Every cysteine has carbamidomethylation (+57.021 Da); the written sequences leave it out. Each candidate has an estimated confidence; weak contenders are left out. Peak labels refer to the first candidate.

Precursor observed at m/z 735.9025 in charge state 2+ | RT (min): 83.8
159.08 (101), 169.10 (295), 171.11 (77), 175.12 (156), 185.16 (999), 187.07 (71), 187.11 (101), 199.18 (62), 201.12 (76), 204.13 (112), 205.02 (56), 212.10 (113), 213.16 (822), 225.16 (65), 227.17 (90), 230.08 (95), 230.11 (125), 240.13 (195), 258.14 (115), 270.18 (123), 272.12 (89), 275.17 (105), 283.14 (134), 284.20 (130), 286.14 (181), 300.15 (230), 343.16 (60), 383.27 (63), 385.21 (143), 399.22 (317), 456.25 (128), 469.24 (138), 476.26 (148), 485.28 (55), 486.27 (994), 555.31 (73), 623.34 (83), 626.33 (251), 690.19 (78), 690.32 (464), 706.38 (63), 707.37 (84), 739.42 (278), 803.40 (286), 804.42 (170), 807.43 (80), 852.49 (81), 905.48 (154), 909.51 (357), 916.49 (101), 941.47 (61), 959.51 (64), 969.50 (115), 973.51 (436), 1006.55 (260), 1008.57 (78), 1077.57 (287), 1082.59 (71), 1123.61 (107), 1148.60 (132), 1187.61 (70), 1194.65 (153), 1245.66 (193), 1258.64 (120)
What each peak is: int. AD-CO at 159.08 | int. GL at 171.11 | a2+ at 185.16 | int. AD at 187.07 | y2-NH3+ at 187.11 | int. LL-CO at 199.18 | y2+ at 204.13 | int. PN at 212.10 | b2+ at 213.16 | int. LL at 227.17 | y3-NH3+ at 258.14 | int. VGL at 270.18 | int. DVG at 272.12 | y3+ at 275.17 | int. PNA at 283.14 | b3+ at 284.20 | int. ADV at 286.14 | int. LAD at 300.15 | int. ADVG at 343.16 | b4+ at 399.22 | y5-NH3+ at 469.24 | y5+ at 486.27 | b6+ at 555.31 | y7-CH4SO+ at 626.33 | y7+ at 690.32 | y8+ at 803.40 | y10-CH4SO+ at 909.51 | y9+ at 916.49 | y10+ at 973.51 | b11+ at 1082.59 | y12-CH4SO+ at 1123.61 | y12+ at 1187.61 | y13-CH4SO+ at 1194.65 | y13+ at 1258.64
Rank 1: VLADVGLLGM[Oxidation]PNAGK [0.99]
Modifications: oxidation on M10 | Elemental formula: C64H111N17O20S | Mass error: -0.5 ppm | Cleavages seen: 11 of 14 | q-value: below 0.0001 | From protein: GTPase Obg (obg, Q1LIQ0) | Protein's organism: Cupriavidus metallidurans | Residues whose order the peaks leave open: V1-L2, G9-M10, G14-K15

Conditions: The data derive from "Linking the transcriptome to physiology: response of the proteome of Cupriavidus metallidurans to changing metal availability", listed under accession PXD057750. The sample derives from Cupriavidus metallidurans CH34. Conditions of this sample: medium: Tris-buffered mineral salt medium with sodium gluconate. The proteins underwent trypsin digestion. Instrument used: Orbitrap Exploris 480. Fragmentation used: HCD.